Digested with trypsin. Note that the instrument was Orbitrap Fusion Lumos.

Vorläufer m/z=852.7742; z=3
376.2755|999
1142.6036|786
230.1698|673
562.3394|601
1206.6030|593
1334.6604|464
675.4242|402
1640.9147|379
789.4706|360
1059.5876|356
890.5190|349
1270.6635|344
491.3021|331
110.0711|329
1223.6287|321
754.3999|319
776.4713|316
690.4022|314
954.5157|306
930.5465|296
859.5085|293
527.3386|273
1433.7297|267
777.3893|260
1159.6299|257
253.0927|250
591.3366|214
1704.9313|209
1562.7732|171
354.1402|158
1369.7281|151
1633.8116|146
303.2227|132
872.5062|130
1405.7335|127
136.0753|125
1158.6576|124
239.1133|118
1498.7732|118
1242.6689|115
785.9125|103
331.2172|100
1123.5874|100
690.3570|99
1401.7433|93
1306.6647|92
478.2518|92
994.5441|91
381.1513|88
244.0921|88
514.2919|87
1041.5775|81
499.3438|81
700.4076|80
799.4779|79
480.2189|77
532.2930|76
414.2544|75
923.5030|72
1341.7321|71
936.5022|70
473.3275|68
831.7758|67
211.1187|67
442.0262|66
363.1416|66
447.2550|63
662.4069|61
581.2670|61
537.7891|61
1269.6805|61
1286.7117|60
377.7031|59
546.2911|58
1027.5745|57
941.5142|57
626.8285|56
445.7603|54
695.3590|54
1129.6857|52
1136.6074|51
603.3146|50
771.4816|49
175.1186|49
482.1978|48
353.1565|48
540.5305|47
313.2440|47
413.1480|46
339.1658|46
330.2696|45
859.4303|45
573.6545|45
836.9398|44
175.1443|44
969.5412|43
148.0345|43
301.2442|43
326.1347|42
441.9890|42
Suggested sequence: [+229.1629]-TM[+15.9949]IYVTHDQVEAM[+15.9949]TLADK[+229.1629]
How sure: 0.99
Other contenders: none in contention
Mods: a TMT 6/10/11-plex tag on the N-terminus, oxidation on M2, oxidation on M13 and a TMT 6/10/11-plex tag on K18
Elemental formula: C105[13C]8H184N24[15N]2O36S2
Calculated monoisotopic mass: 2555.3017 Da
Backbone bonds with an ion: 16 of 17
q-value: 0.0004
Neutral mass: 2555.301 Da
Stretches of unproven order: V5-T6
Peak identities:
Imm-H 110.0711
Imm-Y 136.0753
whole tag 230.1698
a1 303.2227
b1 331.2172
internal THD 354.1402
y1 376.2755
internal HDQ 381.1513
b2-CH4SO 414.2544
b2 478.2518
internal HDQV 480.2189
internal THDQ 482.1978
y2 491.3021
b3-CH4SO 527.3386
b7++ 546.2911
y3 562.3394
b3 591.3366
y9-NH3++ 603.3146
y4 675.4242
b4-CH4SO 690.4022
b4 754.3999
y5 776.4713
b5-CH4SO 789.4706
y6-CH4SO 859.5085
b6-CH4SO 890.5190
y6 923.5030
y7-CH4SO 930.5465
b6-H2O 936.5022
b6 954.5157
y7 994.5441
b7-CH4SO 1027.5745
y8-CH4SO 1059.5876
y8 1123.5874
b8-CH4SO 1142.6036
y9-CH4SO 1158.6576
b8 1206.6030
b9-CH4SO 1270.6635
y10-CH4SO 1286.7117
a9 1306.6647
b9 1334.6604
b10-CH4SO 1369.7281
y11-CH4SO 1401.7433
a10 1405.7335
b10 1433.7297
b11-CH4SO 1498.7732
b11 1562.7732
b12 1633.8116